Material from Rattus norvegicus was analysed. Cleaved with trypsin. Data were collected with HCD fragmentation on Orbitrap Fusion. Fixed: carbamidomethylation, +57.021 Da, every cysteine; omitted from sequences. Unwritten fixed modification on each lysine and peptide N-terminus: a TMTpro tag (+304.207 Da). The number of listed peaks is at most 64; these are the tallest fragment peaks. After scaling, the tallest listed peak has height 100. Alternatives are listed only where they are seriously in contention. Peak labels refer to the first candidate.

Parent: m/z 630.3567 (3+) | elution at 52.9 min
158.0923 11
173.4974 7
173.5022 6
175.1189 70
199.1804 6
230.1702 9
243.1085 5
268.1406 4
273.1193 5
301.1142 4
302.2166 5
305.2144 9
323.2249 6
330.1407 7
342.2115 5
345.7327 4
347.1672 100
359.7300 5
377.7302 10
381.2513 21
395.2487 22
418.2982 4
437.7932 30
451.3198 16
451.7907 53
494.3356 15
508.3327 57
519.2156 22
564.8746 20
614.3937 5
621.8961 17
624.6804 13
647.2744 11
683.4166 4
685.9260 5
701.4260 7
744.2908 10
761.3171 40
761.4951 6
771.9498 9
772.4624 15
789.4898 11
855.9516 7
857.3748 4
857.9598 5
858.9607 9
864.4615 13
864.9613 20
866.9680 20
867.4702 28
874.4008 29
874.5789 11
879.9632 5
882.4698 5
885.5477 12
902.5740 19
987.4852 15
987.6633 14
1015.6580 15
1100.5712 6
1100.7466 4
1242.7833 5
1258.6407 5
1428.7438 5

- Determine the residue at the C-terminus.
  Arginine, i.e. R.

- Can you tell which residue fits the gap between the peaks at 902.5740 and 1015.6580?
  The two peaks differ by 113.0840; this matches leucine or isoleucine (L/I), residue mass 113.0841.

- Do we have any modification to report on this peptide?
  No, none.

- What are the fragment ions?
  y1-NH3 = 158.0923 | y1 = 175.1189 | internal NQ = 243.1085 | y2-NH3 = 273.1193 | internal QGD = 301.1142 | whole tag = 305.2144 | y3-NH3 = 330.1407 | y3 = 347.1672 | b4++ = 359.7300 | b5++ = 395.2487 | b6++ = 451.7907 | b7++ = 508.3327 | y5 = 519.2156 | b8++ = 564.8746 | b3-NH3 = 614.3937 | b9++ = 621.8961 | prec-NH3+++ = 624.6804 | y6 = 647.2744 | b10++ = 685.9260 | b4-NH3 = 701.4260 | y7-NH3 = 744.2908 | y7 = 761.3171 | a5 = 761.4951 | b12++ = 771.9498 | b5-NH3 = 772.4624 | b5 = 789.4898 | y8-NH3 = 857.3748 | y8 = 874.4008 | a6 = 874.5789 | b6-NH3 = 885.5477 | b6 = 902.5740 | y9 = 987.4852 | a7 = 987.6633 | b7 = 1015.6580 | y10 = 1100.5712 | b9 = 1242.7833 | y12 = 1258.6407 | y14 = 1428.7438

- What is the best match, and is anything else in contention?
  RGISALLLNQGDGDR - 99%

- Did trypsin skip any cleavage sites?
  1 skipped, after R1.

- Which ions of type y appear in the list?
  y1, y3, y5, y6, y7, y8, y9, y10, y12 and y14.

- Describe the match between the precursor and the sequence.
  Using the theoretical m/z of 630.3556, one obtains an error of +1.7 ppm.